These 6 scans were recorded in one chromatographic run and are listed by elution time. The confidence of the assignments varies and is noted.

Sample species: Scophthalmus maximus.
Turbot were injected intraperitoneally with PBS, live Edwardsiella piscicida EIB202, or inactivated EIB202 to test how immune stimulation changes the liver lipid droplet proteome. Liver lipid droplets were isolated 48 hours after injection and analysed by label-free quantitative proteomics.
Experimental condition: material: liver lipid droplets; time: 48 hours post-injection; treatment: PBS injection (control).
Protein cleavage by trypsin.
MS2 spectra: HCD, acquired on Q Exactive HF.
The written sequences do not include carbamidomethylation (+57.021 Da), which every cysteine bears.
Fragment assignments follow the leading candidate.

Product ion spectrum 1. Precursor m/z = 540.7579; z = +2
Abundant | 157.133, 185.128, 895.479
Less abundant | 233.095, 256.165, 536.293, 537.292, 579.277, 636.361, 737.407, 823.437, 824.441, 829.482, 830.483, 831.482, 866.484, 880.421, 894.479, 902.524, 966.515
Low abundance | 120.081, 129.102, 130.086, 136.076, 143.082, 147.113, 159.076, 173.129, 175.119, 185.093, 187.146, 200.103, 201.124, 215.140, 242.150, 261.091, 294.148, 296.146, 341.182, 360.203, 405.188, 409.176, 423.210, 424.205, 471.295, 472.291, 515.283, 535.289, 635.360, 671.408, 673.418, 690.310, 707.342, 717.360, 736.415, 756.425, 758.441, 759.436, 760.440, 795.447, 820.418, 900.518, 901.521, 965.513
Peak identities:
  147.113 y1 +K
  409.176 y3 +M[+15.9949]D
  579.277 y5 +GI
  707.342 y6 +Q
  820.418 y7 +L
  261.091 b2 +EM
  129.102 y1-H2O
  130.086 y1-NH3
  515.283 y5-CH4SO
  690.310 y6-NH3
  756.425 y7-CH4SO
  233.095 a2
Best match: EMLQGIM[+15.9949]DK, high
Calculated monoisotopic mass: 1079.4991 Da
Backbone bonds with an ion: 5 of 8

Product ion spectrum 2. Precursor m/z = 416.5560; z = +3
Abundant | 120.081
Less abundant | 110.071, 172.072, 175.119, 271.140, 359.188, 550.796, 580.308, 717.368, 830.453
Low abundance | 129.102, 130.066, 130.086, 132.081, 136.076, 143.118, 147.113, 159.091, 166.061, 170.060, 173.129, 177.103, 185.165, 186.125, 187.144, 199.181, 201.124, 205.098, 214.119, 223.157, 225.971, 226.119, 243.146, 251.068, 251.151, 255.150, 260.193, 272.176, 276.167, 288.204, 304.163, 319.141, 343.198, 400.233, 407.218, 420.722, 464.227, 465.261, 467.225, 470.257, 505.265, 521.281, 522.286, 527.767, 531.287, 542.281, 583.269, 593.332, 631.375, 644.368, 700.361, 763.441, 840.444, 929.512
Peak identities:
  175.119 y1 +R
  304.163 y2 +E
  467.225 y3 +Y
  580.308 y4 +L
  717.368 y5 +H
  359.188 y5^2+
  830.453 y6 +I
  929.512 y7 +V
  465.261 y7^2+
  522.286 y8^2+ +N
  550.796 y9^2+ +G
  205.098 b2 +FG
  319.141 b3 +N
  531.287 b5 +VI
  407.218 y6-NH3^2+
  542.281 y9-NH3^2+
  177.103 a2
  172.072 int GN
  186.125 int NV-CO
  214.119 int NV
  223.157 int IH-CO
  251.151 int IH
  271.140 int GNV
  110.071 imm. H
  120.081 imm. F
  136.076 imm. Y
Best match: FGNVIHLYER, very high
Calculated monoisotopic mass: 1246.6459 Da
Backbone bonds with an ion: 9 of 9

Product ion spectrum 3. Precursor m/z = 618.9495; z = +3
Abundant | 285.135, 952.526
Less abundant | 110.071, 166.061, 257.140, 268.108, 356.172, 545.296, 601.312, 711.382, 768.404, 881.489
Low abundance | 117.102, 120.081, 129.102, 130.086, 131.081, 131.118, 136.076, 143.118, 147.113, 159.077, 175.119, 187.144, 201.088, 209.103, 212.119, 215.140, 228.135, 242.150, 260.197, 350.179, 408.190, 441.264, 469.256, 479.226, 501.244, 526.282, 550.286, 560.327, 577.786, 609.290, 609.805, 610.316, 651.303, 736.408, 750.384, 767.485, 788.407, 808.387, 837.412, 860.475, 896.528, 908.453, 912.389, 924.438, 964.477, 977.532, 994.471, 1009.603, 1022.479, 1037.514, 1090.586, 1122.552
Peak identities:
  147.113 y1 +K
  408.190 y4 +GGM[+15.9949]
  479.226 y5 +A
  912.389 y9
  129.102 y1-H2O
  130.086 y1-NH3
  120.081 imm. F
Best match: VSPVCVAETGDNFAGGM[+15.9949]K, low

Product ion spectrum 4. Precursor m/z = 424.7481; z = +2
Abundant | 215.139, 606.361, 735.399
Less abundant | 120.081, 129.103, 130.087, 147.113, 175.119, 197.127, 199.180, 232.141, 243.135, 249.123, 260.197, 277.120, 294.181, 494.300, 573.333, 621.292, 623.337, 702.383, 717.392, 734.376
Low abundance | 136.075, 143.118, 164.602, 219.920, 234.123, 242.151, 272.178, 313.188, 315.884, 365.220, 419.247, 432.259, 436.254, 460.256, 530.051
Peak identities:
  147.113 y1 +K
  294.181 y2 +F
  365.220 y3 +A
  436.254 y4 +A
  606.361 y6 +GL
  735.399 y7 +E
  243.135 b2 +LE
  702.383 b7
  129.103 y1-H2O
  130.087 y1-NH3
  717.392 y7-H2O
  215.139 a2
  242.151 int GLA
  313.188 int GLAA
  120.081 imm. F
Best match: LEGLAAFK, very high
Calculated monoisotopic mass: 847.4804 Da
Backbone bonds with an ion: 6 of 7

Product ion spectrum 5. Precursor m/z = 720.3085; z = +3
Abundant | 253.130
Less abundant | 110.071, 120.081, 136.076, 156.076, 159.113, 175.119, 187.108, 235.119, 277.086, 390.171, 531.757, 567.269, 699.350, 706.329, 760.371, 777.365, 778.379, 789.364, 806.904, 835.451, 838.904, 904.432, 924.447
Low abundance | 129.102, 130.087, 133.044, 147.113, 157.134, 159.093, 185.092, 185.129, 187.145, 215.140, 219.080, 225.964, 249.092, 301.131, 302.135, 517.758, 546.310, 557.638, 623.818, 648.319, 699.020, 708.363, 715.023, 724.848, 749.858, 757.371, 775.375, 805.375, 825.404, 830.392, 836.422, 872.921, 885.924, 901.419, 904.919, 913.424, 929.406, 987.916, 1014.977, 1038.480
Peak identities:
  147.113 y1 +K
  546.310 y5
  706.329 y6 +C
  777.365 y7 +A
  924.447 y8 +F
  1038.480 y9 +N
  929.406 y15^2+
  187.108 b2 +SV
  302.135 b3 +D
  129.102 y1-H2O
  130.087 y1-NH3
  159.113 a2
  301.131 int GGW
  110.071 imm. H
  120.081 imm. F
  133.044 imm. C(cam)
  136.076 imm. Y
  159.093 imm. W
Best match: SVDPCHDFYNFACGGWVK, high
Calculated monoisotopic mass: 2157.9037 Da
Backbone bonds with an ion: 8 of 17

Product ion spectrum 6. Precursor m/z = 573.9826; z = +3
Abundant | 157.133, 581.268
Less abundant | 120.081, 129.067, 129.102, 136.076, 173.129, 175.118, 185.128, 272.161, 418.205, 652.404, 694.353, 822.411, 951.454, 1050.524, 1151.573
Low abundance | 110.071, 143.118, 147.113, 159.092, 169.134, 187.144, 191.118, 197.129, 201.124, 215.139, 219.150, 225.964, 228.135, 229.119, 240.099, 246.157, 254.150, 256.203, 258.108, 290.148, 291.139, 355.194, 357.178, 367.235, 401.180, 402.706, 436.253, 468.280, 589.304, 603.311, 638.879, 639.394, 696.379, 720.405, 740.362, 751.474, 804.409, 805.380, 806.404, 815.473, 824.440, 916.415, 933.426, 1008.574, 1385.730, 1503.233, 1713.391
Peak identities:
  175.118 y1 +R
  290.148 y2 +D
  418.205 y3 +Q
  581.268 y4 +Y
  291.139 y4^2+
  694.353 y5 +I
  822.411 y6 +Q
  951.454 y7 +E
  1050.524 y8 +V
  1151.573 y9 +T
  185.128 b2 +AI
  401.180 y3-NH3
  804.409 y6-H2O
  805.380 y6-NH3
  402.706 y6-H2O^2+
  652.404 b7-H2O
  751.474 b8-H2O
  1008.574 b10-H2O
  157.133 a2
  173.129 int TV-CO
  187.144 int TL-CO
  197.129 int TL-H2O
  201.124 int TV
  215.139 int TL
  229.119 int VE
  240.099 int EQ-H2O
  254.150 int LGT-H2O
  258.108 int EQ
  272.161 int LGT
  357.178 int VEQ
  136.076 imm. Y
Best match: AILGTLTVEQIYQDR, very high
Calculated monoisotopic mass: 1718.9203 Da
Backbone bonds with an ion: 10 of 14
Taxon: Scophthalmus maximus